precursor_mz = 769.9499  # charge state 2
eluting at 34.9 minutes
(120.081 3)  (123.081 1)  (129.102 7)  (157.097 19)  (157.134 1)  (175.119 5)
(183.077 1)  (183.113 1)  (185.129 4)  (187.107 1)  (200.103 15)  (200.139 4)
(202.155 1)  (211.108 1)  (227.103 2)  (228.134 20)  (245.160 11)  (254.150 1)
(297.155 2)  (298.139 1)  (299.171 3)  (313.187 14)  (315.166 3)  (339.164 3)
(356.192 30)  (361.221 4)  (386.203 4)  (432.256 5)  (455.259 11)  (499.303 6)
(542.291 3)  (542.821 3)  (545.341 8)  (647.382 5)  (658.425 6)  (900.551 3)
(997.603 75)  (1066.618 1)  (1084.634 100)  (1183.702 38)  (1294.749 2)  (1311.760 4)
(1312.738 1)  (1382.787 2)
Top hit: [Carbamyl]-LAQVSPELLLASVR
Conf.: 0.99
Lower-ranked matches: n/a
PTMs: carbamylation on the N-terminus | Monoisotopic mass: 1537.8828 Da | Bond coverage: 11 of 13 | Species: Homo sapiens | Neutral mass: 1537.885 Da
Fragment ions: a1 = 129.10 | b1 = 157.10 | int(LA-CO) = 157.13 | y1 = 175.12 | int(LA) = 185.13 | int(VS) = 187.11 | int(AQ) = 200.10 | a2 = 200.14 | int(PE) = 227.10 | b2 = 228.13 | int(QVS-H2O) = 297.16 | int(AQV) = 299.17 | int(QVS) = 315.17 | b3-NH3 = 339.16 | b3 = 356.19 | y3 = 361.22 | int(AQVS) = 386.20 | y4 = 432.26 | b4 = 455.26 | y9++ = 499.30 | b5 = 542.29 | y10++ = 542.82 | y5 = 545.34 | y12-H2O++ = 647.38 | y6 = 658.43 | y8 = 900.55 | y9 = 997.60 | y10-H2O = 1066.62 | y10 = 1084.63 | y11 = 1183.70 | y12 = 1311.76 | y13 = 1382.79

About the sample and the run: The specimen is from Homo sapiens. The peptides result from digestion with trypsin. Fragmented by HCD.